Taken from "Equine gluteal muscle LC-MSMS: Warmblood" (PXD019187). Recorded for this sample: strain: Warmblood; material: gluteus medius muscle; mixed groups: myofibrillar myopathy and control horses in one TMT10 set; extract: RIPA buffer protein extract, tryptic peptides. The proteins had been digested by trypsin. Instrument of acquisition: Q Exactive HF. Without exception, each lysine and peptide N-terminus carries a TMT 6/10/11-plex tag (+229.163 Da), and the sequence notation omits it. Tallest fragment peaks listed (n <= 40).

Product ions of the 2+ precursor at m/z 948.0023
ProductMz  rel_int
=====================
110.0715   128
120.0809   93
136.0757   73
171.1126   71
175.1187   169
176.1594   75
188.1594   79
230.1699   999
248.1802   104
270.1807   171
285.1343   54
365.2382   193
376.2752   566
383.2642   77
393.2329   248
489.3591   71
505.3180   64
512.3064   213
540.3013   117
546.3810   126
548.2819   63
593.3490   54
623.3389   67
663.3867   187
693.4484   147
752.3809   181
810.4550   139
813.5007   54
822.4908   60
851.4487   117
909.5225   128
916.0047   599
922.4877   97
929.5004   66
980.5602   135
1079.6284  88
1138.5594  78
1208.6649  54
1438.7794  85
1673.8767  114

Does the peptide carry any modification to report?
Yes - oxidation on M3.

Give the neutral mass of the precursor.
In daltons, 1893.990, from (m/z − 1.00728) × 2.

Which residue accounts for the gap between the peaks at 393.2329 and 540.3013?
The residue mass of phenylalanine (F) is 147.0684, which matches the gap of 147.0684.

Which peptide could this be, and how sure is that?
* YFM[Oxidation]EVASEFGLK (prob. 99%)

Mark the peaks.
230.17 (tag ion); 916.00 (precursor-CH4SO 2+); 376.28 (y1); 393.23 (b1); 512.31 (a2); 365.24 (a1); 752.38 (b4-CH4SO); 693.45 (y4); 980.56 (y7); 909.52 (y6); 546.38 (y3); 540.30 (b2); 851.45 (b5-CH4SO); 922.49 (b6-CH4SO); 120.08 (Imm-F); 1079.63 (y8); 1438.78 (y11-CH4SO); 1138.56 (b8-CH4SO); 136.08 (Imm-Y); 489.36 (y2); 623.34 (b3-CH4SO); 822.49 (y5); 1208.66 (y9)

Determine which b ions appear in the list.
b1 and b2.